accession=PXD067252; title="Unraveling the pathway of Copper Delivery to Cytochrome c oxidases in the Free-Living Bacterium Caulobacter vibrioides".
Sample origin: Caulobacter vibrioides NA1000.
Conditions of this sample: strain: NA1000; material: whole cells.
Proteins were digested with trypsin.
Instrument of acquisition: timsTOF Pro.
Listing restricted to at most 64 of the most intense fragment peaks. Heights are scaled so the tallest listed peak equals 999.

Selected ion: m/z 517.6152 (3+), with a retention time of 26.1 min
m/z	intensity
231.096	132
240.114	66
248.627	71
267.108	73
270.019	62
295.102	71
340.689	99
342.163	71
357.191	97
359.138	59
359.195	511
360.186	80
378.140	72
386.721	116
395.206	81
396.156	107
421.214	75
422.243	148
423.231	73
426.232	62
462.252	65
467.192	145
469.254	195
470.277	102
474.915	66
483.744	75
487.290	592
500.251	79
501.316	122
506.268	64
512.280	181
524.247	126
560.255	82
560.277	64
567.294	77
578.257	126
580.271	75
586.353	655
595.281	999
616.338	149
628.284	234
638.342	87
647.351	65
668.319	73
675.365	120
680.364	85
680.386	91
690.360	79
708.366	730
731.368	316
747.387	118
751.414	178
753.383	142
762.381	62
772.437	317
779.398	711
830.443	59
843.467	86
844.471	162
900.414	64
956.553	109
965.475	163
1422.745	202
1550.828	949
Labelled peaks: y3 +PDK (359.195), y4 +K (487.290), y5 +V (586.353), y6 +W (772.437), y6²⁺ (386.721), y7 +A (843.467), y7²⁺ (422.243), y8 +L (956.553), y11²⁺ +HEA (647.351), y12 +E (1422.745), y12³⁺ (474.915), b3 +KEH (395.206), b4 +E (524.247), b5 +A (595.281), b6 +L (708.366), b7 +A (779.398), b8 +W (965.475), y3-NH3 (342.163), y8-NH3²⁺ (470.277), y11-H2O²⁺ (638.342), b5-NH3 (578.257), b6-H2O (690.360), b7-NH3 (762.381), a7 (751.414), p (1550.828), int EH (267.108), int AWV (357.191)
Putative peptide: KEHEALAWVKPDK
Probability correct: 99%
Elemental formula: C71H111N19O20; Explained intensity: 66%; Bond coverage: 10 of 12; Protein: 8-oxo-dGTP diphosphatase (CCNA_00876, A0A0H3C810); Protein positions: 101-113; Residues whose order the peaks leave open: P11-K13